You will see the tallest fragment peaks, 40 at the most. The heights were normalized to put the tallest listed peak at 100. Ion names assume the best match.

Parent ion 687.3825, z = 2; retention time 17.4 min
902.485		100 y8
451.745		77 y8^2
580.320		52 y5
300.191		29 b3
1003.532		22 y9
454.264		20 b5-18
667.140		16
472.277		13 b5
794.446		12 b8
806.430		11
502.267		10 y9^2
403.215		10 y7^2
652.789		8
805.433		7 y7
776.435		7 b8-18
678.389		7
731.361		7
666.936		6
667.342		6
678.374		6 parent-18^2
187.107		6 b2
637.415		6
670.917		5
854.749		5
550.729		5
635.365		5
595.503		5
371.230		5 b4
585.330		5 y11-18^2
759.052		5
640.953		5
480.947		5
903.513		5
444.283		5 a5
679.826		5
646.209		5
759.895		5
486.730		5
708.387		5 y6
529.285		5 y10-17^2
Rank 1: SVLATPPQPPPRN, 0.99
Molecular formula: C61H100N18O18; Theoretical neutral mass: 1372.7463 Da; Bond coverage: 7 of 12; Source protein: Disabled homolog 2 (Dab2, P98078); Residues: 612-624; Observed mass: 1372.750 Da; Stretches of unproven order: S1-V2, P9-N13

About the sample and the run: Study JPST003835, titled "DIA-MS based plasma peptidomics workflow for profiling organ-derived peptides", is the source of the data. The analysed material came from Mus musculus. Recorded for this sample: material: kidney; extract: endogenous peptide extract. Note that the peptides were measured with no protease digestion. Run on timsTOF HT.